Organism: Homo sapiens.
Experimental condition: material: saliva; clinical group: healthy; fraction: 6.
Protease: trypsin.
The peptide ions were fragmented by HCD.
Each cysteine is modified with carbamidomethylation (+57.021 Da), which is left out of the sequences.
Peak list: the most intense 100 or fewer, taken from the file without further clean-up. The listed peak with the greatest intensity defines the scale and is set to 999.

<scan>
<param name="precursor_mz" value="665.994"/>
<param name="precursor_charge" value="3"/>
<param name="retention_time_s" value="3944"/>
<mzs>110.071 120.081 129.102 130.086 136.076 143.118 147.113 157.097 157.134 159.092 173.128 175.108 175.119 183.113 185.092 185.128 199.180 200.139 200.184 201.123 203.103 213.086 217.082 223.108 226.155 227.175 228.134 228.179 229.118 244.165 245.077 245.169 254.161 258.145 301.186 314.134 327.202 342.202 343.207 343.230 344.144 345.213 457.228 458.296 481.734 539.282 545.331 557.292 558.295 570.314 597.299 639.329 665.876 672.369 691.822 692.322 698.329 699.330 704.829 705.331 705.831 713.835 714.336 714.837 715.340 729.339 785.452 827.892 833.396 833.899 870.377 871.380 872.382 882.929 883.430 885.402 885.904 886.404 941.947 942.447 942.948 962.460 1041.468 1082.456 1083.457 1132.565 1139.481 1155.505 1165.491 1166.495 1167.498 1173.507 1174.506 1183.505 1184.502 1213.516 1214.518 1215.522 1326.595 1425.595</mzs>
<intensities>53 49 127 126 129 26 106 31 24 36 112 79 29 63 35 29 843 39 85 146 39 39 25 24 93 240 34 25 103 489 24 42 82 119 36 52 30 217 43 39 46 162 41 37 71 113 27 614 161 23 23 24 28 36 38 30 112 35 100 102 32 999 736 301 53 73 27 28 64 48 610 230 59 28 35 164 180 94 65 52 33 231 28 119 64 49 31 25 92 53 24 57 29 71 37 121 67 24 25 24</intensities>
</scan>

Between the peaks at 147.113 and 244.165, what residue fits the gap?
The gap comes to 97.052. The residue that fits is proline (P), residue mass 97.053.

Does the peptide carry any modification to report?
No, nothing to report.

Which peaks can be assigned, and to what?
129.102 [y1-H2O], 130.086 [y1-NH3], 147.113 [y1], 185.092 [int(DP-CO)], 199.180 [a2], 200.184 [a2 M+1], 201.123 [int(LD-CO)], 213.086 [int(DP)], 217.082 [int(DT)], 226.155 [y2-H2O], 227.175 [b2], 228.179 [b2 M+1], 229.118 [int(LD)], 244.165 [y2], 245.169 [y2 M+1], 254.161 [int(PR)], 314.134 [int(PDT)], 327.202 [y3-H2O], 342.202 [b3], 343.207 [b3 M+1], 344.144 [int(DLD)], 345.213 [y3], 457.228 [int(LDLD)], 539.282 [y5-H2O], 557.292 [y5], 558.295 [y5 M+1], 570.314 [b5], 698.329 [int(PRPTMD)], 699.330 [int(PRPTMD) M+1], 704.829 [y13-H2O++], 705.331 [y13-H2O++ M+1], 705.831 [y13-H2O++ M+2], 713.835 [y13++], 714.336 [y13++ M+1], 714.837 [y13++ M+2], 715.340 [y13++ M+3], 729.339 [y7], 827.892 [y15++], 885.402 [y16++], 885.904 [y16++ M+1], 886.404 [y16++ M+2], 941.947 [y17++], 942.447 [y17++ M+1], 942.948 [y17++ M+2], 1155.505 [y11-H2O], 1173.507 [y11], 1174.506 [y11 M+1]

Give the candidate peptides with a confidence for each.
LLDLDPRPTMDGDPDTPK
Assignment confidence: very high, 99%
Not ruled out: -